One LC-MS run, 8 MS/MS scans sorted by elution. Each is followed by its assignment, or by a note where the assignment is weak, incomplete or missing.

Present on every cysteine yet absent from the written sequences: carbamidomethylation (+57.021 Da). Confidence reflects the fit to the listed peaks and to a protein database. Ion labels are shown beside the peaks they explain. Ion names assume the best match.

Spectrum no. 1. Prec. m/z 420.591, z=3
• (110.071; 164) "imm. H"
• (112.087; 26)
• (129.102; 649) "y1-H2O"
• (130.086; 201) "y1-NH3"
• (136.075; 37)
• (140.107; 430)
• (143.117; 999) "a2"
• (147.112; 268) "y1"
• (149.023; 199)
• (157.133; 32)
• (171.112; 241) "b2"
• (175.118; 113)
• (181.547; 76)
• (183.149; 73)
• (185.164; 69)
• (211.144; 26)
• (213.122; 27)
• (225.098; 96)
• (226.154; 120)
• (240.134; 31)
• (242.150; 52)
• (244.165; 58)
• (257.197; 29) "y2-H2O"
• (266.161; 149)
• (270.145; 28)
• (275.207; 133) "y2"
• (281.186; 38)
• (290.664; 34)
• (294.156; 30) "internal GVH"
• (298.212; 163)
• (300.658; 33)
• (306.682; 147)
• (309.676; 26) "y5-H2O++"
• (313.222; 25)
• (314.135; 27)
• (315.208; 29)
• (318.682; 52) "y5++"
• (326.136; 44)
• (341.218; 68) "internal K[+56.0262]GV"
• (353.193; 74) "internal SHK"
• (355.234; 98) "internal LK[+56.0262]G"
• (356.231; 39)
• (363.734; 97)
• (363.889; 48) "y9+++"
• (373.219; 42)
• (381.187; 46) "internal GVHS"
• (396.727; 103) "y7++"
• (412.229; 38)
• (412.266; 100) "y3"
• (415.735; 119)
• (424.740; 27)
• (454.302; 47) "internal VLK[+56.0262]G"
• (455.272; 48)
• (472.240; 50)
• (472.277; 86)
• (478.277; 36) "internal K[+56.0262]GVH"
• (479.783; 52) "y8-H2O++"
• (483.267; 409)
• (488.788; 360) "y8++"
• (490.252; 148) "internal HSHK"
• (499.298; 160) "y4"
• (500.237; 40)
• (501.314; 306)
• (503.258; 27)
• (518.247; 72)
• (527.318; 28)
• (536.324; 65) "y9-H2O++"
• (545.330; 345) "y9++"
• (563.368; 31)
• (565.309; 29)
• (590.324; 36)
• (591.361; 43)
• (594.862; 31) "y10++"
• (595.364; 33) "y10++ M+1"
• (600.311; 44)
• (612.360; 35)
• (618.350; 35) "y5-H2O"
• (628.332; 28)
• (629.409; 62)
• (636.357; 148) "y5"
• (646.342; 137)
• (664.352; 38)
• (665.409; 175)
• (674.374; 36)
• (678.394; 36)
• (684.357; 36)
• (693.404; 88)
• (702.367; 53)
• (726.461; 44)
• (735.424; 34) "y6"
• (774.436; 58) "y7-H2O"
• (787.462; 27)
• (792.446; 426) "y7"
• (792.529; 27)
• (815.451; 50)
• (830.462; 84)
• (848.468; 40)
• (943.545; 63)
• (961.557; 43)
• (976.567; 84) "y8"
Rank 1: AVLK[+56.0262]GVHSHKK - 0.90
Mods: propionylation on K4 | Molecular formula: C57H98N18O14 | Precursor neutral mass: 1258.751 Da

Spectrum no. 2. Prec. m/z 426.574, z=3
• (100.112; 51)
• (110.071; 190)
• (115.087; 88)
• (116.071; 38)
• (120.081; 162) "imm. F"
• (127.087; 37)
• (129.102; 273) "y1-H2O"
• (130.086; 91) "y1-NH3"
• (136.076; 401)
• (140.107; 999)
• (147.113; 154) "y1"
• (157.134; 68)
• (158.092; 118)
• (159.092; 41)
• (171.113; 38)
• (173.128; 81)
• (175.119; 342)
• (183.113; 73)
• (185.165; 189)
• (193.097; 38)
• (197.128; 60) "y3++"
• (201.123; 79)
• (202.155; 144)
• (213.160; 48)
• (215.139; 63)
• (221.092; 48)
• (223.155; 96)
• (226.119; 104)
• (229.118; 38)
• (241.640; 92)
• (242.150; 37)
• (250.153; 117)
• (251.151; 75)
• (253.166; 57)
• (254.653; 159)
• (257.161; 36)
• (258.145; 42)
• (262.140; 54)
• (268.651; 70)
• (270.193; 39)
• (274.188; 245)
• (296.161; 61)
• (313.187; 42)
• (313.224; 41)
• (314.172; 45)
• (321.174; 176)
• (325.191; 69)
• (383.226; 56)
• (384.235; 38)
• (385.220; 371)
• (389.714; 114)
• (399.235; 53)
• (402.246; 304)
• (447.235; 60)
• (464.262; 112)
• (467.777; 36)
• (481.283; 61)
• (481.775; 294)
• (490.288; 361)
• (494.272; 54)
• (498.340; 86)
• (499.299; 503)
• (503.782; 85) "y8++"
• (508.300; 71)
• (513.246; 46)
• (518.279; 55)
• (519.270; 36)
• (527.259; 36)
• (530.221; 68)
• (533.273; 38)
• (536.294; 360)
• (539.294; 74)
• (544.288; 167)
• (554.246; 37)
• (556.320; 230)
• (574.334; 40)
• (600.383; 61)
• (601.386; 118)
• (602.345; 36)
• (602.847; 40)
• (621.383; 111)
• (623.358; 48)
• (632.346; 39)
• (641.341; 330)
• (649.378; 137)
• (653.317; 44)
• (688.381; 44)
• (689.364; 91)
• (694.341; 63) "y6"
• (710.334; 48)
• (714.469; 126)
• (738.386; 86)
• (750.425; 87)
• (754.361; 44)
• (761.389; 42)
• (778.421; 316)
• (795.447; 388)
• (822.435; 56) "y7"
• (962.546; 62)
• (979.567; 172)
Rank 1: ASIK[+56.0262]KGEDFVK - 0.35; alternatively something else - 0.65
Precursor neutral mass: 1276.700 Da

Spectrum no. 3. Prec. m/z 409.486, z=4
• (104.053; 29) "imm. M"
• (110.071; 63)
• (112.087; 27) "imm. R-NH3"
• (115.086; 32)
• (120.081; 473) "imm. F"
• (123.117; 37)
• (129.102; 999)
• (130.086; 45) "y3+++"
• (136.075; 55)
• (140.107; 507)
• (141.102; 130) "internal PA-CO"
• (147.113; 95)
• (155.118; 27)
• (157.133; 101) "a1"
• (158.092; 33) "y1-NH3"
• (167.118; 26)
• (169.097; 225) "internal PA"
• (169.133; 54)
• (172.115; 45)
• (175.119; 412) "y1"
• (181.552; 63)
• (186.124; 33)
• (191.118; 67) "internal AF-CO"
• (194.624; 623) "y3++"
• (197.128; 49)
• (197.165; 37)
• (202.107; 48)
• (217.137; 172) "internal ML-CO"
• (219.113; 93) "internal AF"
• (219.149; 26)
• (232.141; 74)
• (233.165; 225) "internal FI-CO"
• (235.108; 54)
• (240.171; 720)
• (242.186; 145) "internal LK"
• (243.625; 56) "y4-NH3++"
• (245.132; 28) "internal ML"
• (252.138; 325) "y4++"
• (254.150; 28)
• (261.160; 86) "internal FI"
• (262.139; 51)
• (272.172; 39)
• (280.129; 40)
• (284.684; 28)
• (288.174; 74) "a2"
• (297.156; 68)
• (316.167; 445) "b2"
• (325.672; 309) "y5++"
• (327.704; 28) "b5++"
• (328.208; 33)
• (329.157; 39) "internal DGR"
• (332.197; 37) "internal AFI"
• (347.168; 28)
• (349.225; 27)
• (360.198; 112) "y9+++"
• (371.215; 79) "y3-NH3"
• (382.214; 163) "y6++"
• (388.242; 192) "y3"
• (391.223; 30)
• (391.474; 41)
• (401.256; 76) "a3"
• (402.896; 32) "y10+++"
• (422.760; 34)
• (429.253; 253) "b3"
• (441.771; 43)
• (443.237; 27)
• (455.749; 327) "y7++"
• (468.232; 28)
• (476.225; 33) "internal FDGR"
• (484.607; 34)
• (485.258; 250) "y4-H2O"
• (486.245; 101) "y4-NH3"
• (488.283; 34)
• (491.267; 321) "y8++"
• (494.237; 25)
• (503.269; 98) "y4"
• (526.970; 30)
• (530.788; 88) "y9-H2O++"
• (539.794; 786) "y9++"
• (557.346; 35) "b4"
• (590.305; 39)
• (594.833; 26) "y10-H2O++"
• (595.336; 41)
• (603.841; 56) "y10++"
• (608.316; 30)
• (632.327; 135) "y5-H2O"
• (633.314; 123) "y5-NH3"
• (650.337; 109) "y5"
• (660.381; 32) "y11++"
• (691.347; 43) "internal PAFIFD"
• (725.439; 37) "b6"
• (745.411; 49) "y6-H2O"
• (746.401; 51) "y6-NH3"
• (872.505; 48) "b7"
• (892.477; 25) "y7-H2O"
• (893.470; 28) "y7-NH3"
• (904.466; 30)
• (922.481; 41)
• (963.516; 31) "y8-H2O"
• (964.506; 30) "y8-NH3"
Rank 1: K[+56.0262]MLKPAFIFDGRR - 0.45; alternatively [+56.0262]-KMLKPAFIFDGRR - 0.35; alternatively something else - 0.20
The doubt is over which residue is modified.
Precursor neutral mass: 1633.915 Da

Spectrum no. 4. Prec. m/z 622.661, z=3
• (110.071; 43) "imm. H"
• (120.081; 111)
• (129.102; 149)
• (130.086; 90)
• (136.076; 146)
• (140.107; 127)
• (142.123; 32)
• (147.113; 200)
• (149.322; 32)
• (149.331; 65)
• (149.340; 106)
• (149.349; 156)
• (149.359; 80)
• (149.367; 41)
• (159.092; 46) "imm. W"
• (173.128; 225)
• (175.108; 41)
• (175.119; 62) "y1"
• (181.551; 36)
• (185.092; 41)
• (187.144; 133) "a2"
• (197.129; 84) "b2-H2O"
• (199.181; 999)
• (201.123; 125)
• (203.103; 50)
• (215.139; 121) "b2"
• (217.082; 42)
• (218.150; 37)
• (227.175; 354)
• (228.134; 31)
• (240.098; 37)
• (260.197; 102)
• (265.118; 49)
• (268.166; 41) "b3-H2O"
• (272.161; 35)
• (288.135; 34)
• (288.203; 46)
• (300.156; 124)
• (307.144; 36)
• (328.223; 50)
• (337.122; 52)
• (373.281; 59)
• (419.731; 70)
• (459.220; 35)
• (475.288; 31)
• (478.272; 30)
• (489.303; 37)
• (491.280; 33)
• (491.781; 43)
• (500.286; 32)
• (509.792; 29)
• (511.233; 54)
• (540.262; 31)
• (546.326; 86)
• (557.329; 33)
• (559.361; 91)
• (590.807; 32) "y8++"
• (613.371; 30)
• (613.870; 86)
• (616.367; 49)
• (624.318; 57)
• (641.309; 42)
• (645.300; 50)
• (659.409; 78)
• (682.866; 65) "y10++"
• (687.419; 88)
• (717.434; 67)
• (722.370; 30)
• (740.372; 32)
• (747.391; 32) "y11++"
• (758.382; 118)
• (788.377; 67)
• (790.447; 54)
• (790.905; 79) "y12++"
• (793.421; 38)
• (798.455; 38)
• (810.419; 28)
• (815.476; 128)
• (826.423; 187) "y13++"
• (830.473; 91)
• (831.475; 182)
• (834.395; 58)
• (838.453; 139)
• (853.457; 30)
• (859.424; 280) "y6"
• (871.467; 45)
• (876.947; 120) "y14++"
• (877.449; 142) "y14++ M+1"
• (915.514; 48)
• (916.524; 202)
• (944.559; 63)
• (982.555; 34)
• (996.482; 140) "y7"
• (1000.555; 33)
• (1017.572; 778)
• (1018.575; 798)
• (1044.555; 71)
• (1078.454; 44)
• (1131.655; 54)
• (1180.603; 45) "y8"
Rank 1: ITASEALK[+56.0262]HPWICQR - 0.90
Mods: propionylation on K8 | Molecular formula: C83H132N24O23S | Precursor neutral mass: 1864.961 Da

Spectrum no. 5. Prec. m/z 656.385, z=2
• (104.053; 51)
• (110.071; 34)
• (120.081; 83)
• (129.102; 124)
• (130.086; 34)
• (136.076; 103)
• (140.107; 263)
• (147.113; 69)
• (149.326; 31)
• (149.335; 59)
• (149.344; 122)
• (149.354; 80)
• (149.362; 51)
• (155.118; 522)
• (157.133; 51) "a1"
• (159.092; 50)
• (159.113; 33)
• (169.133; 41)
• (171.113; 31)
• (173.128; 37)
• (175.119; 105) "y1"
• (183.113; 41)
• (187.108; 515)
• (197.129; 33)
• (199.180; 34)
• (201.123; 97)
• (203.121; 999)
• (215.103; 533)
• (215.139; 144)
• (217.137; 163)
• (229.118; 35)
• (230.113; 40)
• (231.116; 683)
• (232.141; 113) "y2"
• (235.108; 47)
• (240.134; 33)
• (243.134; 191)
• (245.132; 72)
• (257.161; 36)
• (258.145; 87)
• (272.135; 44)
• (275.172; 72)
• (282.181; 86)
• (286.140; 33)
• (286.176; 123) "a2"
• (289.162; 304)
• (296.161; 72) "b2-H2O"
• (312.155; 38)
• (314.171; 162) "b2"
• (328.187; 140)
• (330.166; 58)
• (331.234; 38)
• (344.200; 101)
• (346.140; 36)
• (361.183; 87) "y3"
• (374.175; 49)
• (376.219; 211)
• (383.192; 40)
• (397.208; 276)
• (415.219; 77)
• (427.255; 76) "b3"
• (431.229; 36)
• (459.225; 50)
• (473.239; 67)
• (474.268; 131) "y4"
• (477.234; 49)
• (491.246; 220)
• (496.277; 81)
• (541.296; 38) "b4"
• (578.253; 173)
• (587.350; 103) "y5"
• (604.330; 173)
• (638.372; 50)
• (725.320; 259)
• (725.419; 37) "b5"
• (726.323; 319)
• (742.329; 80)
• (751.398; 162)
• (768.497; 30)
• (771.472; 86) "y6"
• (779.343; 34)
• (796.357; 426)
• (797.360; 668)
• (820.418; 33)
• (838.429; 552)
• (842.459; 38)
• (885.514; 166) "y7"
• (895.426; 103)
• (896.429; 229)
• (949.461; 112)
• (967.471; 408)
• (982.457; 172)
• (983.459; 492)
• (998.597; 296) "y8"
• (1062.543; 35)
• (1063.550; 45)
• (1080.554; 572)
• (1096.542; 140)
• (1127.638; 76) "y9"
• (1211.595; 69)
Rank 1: K[+56.0262]ELNK[+56.0262]ILEGR - 0.35; alternatively something else - 0.65
Precursor neutral mass: 1310.755 Da

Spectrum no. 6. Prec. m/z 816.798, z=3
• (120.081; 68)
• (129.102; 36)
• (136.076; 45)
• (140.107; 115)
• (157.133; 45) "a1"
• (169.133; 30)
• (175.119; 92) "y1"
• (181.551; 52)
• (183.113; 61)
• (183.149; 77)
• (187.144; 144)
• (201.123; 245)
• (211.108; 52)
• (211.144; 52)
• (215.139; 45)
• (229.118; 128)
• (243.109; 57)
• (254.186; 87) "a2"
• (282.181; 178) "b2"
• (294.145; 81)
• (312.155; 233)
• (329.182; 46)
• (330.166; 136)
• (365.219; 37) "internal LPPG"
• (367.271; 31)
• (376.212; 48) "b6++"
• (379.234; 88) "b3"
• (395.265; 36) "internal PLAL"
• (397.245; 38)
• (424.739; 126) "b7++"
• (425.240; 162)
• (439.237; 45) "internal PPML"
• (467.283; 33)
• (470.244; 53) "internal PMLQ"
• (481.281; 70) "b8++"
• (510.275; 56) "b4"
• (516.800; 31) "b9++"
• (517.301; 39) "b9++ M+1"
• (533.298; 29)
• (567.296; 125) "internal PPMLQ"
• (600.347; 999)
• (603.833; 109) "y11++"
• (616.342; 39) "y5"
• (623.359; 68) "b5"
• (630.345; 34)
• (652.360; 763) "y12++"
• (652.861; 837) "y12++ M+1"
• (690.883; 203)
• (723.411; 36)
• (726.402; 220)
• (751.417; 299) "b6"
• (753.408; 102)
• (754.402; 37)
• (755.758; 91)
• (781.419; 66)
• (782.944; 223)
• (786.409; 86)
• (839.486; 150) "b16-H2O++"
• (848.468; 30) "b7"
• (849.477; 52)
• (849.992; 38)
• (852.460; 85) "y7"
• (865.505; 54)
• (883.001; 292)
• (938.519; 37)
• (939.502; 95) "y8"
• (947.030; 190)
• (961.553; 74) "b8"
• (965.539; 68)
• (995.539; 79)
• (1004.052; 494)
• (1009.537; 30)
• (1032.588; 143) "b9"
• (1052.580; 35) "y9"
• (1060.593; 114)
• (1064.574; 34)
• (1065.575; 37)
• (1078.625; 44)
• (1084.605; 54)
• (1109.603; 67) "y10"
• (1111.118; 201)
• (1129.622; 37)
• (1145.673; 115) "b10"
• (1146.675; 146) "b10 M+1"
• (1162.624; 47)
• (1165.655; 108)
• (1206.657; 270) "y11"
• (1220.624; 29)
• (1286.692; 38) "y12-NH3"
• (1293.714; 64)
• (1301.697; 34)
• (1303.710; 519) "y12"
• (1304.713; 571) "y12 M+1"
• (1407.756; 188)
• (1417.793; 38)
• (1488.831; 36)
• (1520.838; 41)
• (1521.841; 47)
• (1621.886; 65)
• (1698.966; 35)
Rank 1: K[+56.0262]PPMLQPLALPPGLSVHQALER - 0.90
Mods: propionylation on K1 | Molecular formula: C112H186N30O29S | Precursor neutral mass: 2447.372 Da

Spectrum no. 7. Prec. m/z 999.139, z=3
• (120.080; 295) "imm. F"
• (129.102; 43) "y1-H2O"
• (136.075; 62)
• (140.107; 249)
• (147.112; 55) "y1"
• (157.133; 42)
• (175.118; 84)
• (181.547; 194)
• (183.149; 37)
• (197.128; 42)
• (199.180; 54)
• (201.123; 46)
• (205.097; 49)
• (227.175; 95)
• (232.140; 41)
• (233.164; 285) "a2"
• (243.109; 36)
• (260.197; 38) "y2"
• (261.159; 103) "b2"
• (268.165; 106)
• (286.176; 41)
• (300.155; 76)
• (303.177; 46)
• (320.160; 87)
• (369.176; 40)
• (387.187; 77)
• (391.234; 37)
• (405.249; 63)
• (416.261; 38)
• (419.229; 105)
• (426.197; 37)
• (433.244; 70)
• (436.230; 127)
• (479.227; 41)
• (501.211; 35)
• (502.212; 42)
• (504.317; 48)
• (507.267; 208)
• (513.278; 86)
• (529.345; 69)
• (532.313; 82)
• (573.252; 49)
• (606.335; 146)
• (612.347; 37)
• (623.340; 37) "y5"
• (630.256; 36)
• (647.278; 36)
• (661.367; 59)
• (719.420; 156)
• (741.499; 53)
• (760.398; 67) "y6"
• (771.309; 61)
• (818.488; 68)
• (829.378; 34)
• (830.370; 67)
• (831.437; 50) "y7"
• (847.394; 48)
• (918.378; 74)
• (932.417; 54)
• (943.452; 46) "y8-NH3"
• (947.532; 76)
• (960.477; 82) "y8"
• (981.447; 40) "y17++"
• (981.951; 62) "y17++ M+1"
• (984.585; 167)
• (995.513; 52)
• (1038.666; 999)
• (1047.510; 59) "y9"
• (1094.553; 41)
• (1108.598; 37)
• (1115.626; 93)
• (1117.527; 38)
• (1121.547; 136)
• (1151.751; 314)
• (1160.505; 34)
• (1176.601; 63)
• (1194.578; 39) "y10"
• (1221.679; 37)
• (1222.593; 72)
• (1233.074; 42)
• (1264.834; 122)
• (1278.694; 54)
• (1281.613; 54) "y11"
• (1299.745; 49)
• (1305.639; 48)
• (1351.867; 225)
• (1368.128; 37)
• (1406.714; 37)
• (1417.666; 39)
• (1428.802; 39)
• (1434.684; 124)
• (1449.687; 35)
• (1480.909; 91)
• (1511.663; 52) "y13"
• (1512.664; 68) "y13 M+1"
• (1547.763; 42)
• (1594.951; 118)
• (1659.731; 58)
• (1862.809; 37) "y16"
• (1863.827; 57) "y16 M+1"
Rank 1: FISDK[+56.0262]DASIVGFFDDSFSEAHSEFLK isolated at M+1 - 0.75; alternatively something else - 0.25
Precursor neutral mass: 2994.395 Da (M+1 peak)

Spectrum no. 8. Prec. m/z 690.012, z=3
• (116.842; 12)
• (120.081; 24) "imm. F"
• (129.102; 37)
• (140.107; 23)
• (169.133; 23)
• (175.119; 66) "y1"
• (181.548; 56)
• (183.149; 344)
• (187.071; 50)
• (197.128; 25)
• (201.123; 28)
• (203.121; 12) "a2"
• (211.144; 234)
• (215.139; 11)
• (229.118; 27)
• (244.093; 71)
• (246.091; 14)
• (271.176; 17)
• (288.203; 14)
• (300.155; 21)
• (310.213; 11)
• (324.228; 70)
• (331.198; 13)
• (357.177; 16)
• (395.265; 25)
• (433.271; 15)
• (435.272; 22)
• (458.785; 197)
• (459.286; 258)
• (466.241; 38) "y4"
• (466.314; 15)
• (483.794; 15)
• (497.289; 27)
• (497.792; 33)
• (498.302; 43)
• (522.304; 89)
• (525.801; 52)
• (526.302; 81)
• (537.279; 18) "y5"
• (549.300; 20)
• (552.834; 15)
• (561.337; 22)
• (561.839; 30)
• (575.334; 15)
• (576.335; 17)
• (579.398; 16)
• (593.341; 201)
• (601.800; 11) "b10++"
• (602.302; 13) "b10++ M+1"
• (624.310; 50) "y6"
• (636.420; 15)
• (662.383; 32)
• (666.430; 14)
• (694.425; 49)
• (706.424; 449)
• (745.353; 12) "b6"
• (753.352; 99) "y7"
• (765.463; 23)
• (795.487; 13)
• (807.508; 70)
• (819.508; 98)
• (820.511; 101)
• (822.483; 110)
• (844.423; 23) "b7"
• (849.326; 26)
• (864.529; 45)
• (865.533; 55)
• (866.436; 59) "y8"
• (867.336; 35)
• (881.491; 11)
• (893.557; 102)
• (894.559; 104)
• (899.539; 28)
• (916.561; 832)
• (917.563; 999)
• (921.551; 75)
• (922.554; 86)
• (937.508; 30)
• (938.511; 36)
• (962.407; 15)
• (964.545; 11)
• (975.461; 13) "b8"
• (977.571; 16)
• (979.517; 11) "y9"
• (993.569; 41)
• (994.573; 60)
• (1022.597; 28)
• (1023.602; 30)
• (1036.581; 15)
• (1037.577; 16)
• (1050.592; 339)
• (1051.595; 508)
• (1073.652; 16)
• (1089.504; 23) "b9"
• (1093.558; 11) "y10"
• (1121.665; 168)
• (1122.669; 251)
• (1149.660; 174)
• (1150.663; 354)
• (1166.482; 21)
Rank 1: MVTK[+56.0262]NDVMNLLESAGFSR - 0.25; alternatively something else - 0.75
Precursor neutral mass: 2067.014 Da

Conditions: Species listed for the study: Escherichia coli and Homo sapiens. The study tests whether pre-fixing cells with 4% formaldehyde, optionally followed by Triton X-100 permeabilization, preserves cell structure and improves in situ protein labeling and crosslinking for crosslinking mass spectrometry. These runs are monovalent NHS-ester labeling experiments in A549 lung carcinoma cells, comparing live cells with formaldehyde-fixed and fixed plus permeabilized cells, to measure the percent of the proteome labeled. Conditions of this sample: strain: A549; material: cells; treatment: no fixation; dose: 1 mM labeling reagent; time: 30 min labeling; medium: Ham's F-12K with 10% FBS. The protein sample was treated with trypsin for digestion. How were the spectra acquired? On Orbitrap Eclipse, using HCD.